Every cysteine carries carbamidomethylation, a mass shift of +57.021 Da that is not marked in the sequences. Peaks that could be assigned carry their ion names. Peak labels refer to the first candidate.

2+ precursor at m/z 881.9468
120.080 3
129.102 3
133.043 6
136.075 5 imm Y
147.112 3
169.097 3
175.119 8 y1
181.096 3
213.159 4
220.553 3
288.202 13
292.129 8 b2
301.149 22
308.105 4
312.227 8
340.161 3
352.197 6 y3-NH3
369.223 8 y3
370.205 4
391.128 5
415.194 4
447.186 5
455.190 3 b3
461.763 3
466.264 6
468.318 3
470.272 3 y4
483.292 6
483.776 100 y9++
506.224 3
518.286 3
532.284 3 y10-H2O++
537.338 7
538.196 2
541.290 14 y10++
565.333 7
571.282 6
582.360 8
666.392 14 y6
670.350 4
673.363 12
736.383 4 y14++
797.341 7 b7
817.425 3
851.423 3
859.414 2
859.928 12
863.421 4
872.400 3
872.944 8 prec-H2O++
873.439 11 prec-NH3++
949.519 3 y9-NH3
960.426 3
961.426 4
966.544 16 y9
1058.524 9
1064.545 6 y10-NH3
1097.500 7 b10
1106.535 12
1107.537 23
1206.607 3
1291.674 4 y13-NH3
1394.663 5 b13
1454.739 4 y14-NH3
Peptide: YQYGGLN(+0.98)SGRPVTPPR (99%)
PTMs: deamidation on N7
Chemical formula: C78H119N23O24
Calculated monoisotopic mass: 1761.8798 Da
Intensity explained: 50%
Bonds covered: 8 of 15
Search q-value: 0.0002

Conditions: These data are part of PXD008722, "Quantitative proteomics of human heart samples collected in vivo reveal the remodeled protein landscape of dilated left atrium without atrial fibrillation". The sample comes from Homo sapiens. The sample: material: right atrium biopsy; clinical group: mitral valve regurgitation; fraction: 12. The enzyme used for digestion was trypsin. Mass spectrometer Q Exactive, fragmentation HCD.